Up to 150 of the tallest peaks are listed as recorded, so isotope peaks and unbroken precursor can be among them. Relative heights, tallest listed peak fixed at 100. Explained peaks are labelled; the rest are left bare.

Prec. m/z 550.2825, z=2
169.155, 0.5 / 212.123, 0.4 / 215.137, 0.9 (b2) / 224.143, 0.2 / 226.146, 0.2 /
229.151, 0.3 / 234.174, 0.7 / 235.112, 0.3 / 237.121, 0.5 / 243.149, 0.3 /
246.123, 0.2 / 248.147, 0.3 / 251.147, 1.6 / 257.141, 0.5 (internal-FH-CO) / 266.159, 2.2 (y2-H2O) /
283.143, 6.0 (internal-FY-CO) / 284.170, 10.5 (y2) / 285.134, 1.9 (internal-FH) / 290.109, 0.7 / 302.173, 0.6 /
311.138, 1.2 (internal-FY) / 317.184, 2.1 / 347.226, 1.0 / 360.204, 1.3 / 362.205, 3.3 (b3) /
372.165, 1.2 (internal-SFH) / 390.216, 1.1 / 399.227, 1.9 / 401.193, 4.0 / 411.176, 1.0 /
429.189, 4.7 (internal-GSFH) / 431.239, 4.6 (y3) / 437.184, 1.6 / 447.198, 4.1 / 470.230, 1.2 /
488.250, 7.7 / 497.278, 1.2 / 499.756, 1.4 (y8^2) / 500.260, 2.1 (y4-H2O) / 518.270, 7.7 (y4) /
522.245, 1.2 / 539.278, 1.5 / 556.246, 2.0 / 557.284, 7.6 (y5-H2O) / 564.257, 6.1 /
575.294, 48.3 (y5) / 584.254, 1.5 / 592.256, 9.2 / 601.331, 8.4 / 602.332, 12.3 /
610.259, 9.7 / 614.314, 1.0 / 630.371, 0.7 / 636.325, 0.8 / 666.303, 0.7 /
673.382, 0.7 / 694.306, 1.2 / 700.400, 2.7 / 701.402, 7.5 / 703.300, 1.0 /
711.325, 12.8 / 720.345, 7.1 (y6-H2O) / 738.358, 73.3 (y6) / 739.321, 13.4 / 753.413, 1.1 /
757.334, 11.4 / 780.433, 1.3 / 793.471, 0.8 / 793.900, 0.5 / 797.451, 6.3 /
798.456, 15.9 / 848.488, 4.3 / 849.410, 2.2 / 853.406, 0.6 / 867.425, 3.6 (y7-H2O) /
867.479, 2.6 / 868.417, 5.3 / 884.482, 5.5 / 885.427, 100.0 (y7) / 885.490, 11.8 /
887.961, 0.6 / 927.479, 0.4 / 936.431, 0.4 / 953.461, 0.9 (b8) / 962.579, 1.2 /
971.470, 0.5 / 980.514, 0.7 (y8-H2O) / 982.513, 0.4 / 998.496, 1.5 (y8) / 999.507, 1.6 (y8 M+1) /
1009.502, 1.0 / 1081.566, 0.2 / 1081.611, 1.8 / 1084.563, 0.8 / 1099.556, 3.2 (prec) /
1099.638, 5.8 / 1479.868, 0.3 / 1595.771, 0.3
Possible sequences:
* TLFYGSFHK (99%)
Modifications: none | Formula: C54H74N12O13 | Monoisotopic mass: 1098.5498 Da | Intensity explained: 58% | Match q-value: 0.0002 | Taxon: Homo sapiens | Measured neutral mass: 1098.550 Da

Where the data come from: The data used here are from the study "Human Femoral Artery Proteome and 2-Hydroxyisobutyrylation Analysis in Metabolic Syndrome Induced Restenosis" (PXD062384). Species of origin: Homo sapiens. Enzymatic digestion was performed using trypsin. The instrument was timsTOF Pro. Charge deconvolution was applied to those fragments whose charge was readable.